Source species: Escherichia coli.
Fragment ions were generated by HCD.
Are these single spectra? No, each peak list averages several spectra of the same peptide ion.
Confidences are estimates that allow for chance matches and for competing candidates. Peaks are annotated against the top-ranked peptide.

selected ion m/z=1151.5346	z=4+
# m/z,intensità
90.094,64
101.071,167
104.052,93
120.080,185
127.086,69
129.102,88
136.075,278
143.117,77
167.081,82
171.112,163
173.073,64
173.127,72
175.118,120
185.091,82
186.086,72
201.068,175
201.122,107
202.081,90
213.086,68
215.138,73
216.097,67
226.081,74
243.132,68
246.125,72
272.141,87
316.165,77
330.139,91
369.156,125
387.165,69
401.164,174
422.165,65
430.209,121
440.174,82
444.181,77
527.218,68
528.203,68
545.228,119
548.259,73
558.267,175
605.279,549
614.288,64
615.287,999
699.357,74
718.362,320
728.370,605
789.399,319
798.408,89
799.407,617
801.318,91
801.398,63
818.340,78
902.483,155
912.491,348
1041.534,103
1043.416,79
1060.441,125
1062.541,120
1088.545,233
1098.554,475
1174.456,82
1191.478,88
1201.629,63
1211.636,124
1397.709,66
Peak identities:
605.28: y5
718.36: y6
789.40: y7
1088.55: y10
401.16: int(PSTD)
101.07: imm(Q)
902.48: y8
175.12: y1
545.23: b5
104.05: imm(M)
801.32: b7-NH3
330.14: b3
202.08: b2
1043.42: b9-H2O
818.34: b7
444.18: b4
548.26: y4
387.17: int(PCVS)
527.22: b5-H2O
528.20: b5-NH3
801.40: y15^2
1201.63: y11
ID: SNQNTC[+57.0215]IN[+0.9840]QM[+15.9949]PCVSLGEPVERGDVLADGPSTDLGELALGQNMR - probable
PTMs: carbamidomethylation on C6, deamidation on N8 and oxidation on M10 | Monoisotopic mass: 4602.1095 Da | Intensity explained: 32% | From protein: DNA-directed RNA polymerase subunit beta (rpoB, P0A8V2) | Position in protein: 759-801 | Order not fixed by the main ion series: S1-N2, C6-I7, N8-G28, P29-D32, G34-E35, Q40-M42